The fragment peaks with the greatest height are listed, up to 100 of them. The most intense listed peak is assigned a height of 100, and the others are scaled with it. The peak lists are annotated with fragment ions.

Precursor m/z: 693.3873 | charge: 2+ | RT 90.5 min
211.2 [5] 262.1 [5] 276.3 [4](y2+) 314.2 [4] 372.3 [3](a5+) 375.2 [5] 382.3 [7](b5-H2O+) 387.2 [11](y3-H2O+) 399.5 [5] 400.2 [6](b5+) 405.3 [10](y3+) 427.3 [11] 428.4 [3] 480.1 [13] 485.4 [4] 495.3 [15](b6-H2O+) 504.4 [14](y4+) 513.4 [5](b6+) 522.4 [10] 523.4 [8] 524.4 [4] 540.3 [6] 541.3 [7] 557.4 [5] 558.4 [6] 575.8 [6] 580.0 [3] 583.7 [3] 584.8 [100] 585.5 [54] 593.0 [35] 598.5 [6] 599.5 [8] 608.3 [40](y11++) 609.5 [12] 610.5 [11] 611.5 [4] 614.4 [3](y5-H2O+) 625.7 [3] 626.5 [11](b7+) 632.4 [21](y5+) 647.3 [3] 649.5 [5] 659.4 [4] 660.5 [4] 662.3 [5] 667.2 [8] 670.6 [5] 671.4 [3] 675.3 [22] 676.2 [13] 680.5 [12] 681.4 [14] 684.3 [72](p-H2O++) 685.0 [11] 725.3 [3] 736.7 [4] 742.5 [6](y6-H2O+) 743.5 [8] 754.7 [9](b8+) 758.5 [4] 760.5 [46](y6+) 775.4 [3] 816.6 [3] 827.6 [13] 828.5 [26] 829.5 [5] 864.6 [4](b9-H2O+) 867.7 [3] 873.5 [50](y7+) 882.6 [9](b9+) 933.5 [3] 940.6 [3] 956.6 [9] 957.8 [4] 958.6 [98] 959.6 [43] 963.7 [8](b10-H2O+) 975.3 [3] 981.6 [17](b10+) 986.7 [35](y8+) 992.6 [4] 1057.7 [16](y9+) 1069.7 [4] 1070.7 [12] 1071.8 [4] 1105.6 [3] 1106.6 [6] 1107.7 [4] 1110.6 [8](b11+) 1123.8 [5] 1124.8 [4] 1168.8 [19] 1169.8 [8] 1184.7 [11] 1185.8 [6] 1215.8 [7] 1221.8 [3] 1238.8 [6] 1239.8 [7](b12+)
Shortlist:
1. GIGTALLQQVEEK, very strong
Formula: C60H104N16O21
Calculated monoisotopic mass: 1384.7562 Da
Error: +2.8 ppm
Residues the ladder does not order: G1-I2, G3-T4

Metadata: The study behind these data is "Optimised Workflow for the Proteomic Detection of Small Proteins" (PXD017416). The sample originates from Bacillus subtilis subsp. subtilis str. 168. The sample: strain: 168 trp+; material: cells; extract: trypsin digest; method: LTQ Orbitrap Elite, CID. Digestion: trypsin. Precursor fragmentation: CID. Fragment m/z values are accurate only to about 0.5.